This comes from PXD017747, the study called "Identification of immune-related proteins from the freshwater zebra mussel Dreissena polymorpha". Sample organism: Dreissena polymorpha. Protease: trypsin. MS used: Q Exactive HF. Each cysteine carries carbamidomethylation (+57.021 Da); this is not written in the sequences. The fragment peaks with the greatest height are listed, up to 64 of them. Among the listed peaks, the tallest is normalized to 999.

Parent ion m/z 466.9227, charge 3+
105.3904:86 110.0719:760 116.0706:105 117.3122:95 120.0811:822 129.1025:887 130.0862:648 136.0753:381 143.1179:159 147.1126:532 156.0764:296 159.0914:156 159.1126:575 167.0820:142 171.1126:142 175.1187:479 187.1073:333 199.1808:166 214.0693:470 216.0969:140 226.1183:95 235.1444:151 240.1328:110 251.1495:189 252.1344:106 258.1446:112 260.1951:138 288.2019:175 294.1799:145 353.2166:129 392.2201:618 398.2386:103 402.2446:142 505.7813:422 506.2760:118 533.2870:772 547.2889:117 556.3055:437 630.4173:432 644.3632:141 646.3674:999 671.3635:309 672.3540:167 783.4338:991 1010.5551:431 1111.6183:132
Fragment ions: 175.1187 -> y(1), 288.2019 -> y(2), 402.2446 -> y(3), 533.2870 -> y(4), 646.3674 -> y(5), 783.4338 -> y(6), 392.2201 -> y(6)++, 1010.5551 -> y(9), 505.7813 -> y(9)++, 1111.6183 -> y(10), 556.3055 -> y(10)++, 187.1073 -> b(2), 159.1126 -> a(2), 143.1179 -> int GL-CO, 171.1126 -> int GL, 216.0969 -> int TGG, 251.1495 -> int LH, 110.0719 -> H immonium
Candidate: VSTTGGLHLMNIR
Est. probability: 99%
Modifications: none
Elemental formula: C59H103N19O18S
Calculated mass: 1397.7449 Da
Precursor mass error: +1.0 ppm
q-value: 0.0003
Source protein: Amine oxidase (DPMN_110670, A0A9D4QP63)
Precursor neutral mass: 1397.746 Da
Order not fixed by the main ion series: V1-S2, G5-L7